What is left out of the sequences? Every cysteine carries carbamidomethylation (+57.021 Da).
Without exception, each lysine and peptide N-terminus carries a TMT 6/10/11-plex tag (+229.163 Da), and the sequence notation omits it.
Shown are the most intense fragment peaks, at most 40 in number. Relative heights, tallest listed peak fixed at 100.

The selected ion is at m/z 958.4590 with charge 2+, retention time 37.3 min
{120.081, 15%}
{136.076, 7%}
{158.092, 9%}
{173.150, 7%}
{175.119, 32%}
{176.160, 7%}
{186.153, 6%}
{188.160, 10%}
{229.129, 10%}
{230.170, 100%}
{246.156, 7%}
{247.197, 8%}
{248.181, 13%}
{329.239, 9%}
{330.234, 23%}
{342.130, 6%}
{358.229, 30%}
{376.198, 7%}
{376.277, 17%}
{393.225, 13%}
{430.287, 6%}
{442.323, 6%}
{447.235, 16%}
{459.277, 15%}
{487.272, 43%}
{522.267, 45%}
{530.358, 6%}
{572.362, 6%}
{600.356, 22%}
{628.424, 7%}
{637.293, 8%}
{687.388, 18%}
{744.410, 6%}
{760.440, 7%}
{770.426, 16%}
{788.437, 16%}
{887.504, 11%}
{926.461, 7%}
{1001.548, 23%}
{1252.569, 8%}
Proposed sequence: QELSTVNM(+15.99)MDEFAR [weak] or QELSTVNMM(+15.99)DEFAR [weak]
Neutral mass: 1914.903 Da
Fragment ions, assuming the first: y1 (175.119), y2 (246.156), y3 (393.225), y4 (522.267), y5 (637.293), b1 (358.229), b2 (487.272), b3 (600.356), b4 (687.388), b5 (788.437), b6 (887.504), b7 (1001.548), y1-NH3 (158.092), y2-NH3 (229.129), y3-NH3 (376.198), y11-CH4SO (1252.569), b5-H2O (770.426), a1 (330.234), a2 (459.277), a3 (572.362), a5 (760.440), prec-CH4SO++ (926.461), imm F (120.081), whole tag (230.170)

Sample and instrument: Origin (species): Rattus norvegicus. Recorded for this sample: material: whole brain. Proteolysis was carried out with trypsin. For these measurements the instrument was Orbitrap Fusion and fragmentation was done by HCD.